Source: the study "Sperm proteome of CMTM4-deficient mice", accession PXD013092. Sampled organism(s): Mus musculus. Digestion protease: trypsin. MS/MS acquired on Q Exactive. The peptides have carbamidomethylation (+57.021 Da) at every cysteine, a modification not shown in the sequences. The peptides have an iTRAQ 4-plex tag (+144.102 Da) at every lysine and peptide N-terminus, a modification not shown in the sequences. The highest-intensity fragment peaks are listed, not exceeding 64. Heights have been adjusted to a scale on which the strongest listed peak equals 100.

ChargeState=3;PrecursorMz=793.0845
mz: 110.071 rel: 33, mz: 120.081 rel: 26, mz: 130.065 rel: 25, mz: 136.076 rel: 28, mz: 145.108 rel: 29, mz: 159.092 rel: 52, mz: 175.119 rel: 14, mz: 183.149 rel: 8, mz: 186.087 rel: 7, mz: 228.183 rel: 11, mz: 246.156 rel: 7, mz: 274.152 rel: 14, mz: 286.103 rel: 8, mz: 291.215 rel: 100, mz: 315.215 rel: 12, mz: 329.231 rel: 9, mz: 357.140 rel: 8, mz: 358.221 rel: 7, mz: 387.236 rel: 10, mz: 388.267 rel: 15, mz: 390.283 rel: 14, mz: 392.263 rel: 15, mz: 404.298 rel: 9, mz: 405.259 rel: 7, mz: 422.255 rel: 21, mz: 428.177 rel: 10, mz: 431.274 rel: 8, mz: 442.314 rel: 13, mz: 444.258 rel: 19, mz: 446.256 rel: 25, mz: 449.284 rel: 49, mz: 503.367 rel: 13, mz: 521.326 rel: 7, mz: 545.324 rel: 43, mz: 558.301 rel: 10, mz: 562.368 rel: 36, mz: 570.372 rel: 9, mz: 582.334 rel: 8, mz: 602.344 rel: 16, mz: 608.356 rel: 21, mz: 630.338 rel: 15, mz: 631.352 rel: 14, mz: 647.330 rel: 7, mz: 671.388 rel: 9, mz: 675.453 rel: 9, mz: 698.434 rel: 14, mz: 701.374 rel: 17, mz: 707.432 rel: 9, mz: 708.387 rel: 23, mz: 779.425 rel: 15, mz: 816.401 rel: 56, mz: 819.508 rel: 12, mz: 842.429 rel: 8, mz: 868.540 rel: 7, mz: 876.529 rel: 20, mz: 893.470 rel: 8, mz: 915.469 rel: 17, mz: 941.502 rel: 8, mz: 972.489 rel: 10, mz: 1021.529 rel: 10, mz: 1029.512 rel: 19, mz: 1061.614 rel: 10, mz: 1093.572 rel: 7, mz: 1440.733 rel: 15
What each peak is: tag ion (145.108) | immonium W (159.092) | int. GQ (186.087) | a(1) (246.156) | b(1) (274.152) | y(1) (291.215) | b(2) (387.236) | y(2) (392.263) | y(3)-18 (431.274) | b(3) (444.258) | y(3) (449.284) | y(4) (562.368) | a(4) (602.344) | b(4) (630.338) | y(5) (675.453) | b(5) (701.374) | b(6) (816.401) | y(7) (819.508) | y(8) (876.529) | b(7) (915.469) | b(8) (972.489) | b(9) (1029.512) | y(10) (1061.614)
Interpretation: EIGWADVGGWTGQGGSILGTK
Match probability: 0.99
Next best: n/a
Bond coverage: 17 of 20
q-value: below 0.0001
Organism: Mus musculus
Stretches of unproven order: W10-T11, G12-Q13, G15-S16